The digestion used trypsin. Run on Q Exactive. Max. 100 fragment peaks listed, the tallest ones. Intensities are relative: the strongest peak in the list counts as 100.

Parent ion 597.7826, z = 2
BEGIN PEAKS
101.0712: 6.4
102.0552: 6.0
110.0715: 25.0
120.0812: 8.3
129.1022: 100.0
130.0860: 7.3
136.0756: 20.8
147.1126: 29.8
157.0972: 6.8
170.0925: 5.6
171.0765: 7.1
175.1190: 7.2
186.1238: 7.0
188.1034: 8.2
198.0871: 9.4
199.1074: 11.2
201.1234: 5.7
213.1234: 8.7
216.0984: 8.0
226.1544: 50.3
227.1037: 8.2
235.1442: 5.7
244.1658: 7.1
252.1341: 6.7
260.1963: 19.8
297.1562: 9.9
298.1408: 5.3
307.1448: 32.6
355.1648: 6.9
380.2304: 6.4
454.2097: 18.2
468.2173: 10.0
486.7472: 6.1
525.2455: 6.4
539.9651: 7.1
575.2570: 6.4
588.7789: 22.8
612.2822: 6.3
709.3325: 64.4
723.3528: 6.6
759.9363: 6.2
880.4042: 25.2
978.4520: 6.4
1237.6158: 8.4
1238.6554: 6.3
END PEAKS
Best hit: QSVGNPSAFC[+57.0215]K - high, 99%
Molecular formula: C50H79N15O17S
Monoisotopic mass: 1193.5499 Da
Backbone bonds with an ion: 8 of 10
Neutral mass: 1193.551 Da
Assignments:
* 101.0712 = a1
* 120.0812 = immonium F
* 129.1022 = y1-H2O
* 130.0860 = y1-NH3
* 147.1126 = y1
* 157.0972 = int. VG
* 188.1034 = a2
* 198.0871 = b2-H2O
* 216.0984 = b2
* 297.1562 = b3-H2O
* 298.1408 = b3-NH3
* 307.1448 = y2
* 355.1648 = y6(2+)
* 454.2097 = y3
* 468.2173 = b5-H2O
* 525.2455 = y4
* 588.7789 = precursor-H2O(2+)
* 612.2822 = y5
* 709.3325 = y6
* 723.3528 = b8-H2O
* 880.4042 = y8